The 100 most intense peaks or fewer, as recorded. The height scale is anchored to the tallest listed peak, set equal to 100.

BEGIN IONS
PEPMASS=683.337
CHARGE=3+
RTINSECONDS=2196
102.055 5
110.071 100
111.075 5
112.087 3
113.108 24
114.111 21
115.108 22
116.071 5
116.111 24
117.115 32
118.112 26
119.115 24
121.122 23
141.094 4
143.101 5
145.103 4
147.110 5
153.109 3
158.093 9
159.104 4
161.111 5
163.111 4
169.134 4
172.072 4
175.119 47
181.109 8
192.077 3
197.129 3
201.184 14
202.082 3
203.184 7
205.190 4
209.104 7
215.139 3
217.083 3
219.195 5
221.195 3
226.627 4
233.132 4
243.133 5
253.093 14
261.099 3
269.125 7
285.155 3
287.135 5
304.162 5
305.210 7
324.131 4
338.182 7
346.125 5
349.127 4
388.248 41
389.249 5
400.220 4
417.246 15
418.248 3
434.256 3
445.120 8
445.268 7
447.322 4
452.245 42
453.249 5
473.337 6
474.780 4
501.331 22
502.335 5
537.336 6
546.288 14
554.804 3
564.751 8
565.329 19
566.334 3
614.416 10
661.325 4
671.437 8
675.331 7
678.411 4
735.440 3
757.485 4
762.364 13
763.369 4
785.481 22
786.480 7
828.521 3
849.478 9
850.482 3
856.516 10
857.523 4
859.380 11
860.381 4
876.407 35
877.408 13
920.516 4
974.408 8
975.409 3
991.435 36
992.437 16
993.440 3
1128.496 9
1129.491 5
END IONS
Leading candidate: (itraq8)-M(ox)ILGNAHDNSEELER [firm, 99%]
Modifications: an iTRAQ 8-plex tag on the N-terminus and oxidation on M1 | Share of listed intensity explained: 80% | Cleavages seen: 14 of 14 | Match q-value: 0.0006 | Order taken from the database: none
Explained peaks:
imm(H) 110.071
y1 175.119
b1 452.245
y8 991.435
y7 876.407
reporter 117.115
reporter 118.112
reporter 113.108
reporter 119.115
reporter 116.111
reporter 121.122
b2-CH4SO 501.331
reporter 115.108
b5-CH4SO 785.481
reporter 114.111
b2 565.329
y8 isotope 992.437
y3 417.246
int HD 253.093
y4 546.288
y7 isotope 877.408
y6 762.364
y7-NH3 859.380
b6-CH4SO 856.516
b3-CH4SO 614.416
y1-NH3 158.093
b5 849.478
y9 1128.496
int AH-CO 181.109
y8-NH3 974.408
y9++ 564.751
b4-CH4SO 671.437
int AH 209.104
b5-CH4SO isotope 786.480
y5 675.331
cleaved tag 305.210
a2 537.336
int SEE 346.125
b1 isotope 453.249
y2-NH3 287.135
y2 304.162
imm(H) isotope 111.075
imm(E) 102.055
int EL 243.133
y9 isotope 1129.491
b2-CH4SO isotope 502.335
y3-NH3 400.220
b3 678.411
int GN 172.072
y6 isotope 763.369
b6 920.516
y7-NH3 isotope 860.381
b6-CH4SO isotope 857.523
int AHD 324.131
b2 isotope 566.334
int LGN 285.155
y8 2nd isotope 993.440
b4 735.440
int EL-CO 215.139
int SE 217.083
y8-NH3 isotope 975.409
int NS 202.082
imm(R-NH3) 112.087
b5 isotope 850.482
y3 isotope 418.248

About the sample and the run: The sample analysed here came from Rattus rattus. Recorded for this sample: material: INS-1E insulinoma cells; strain: INS-1E. Peptides were generated by digestion with trypsin. Which instrument and fragmentation? LTQ Orbitrap Velos and HCD.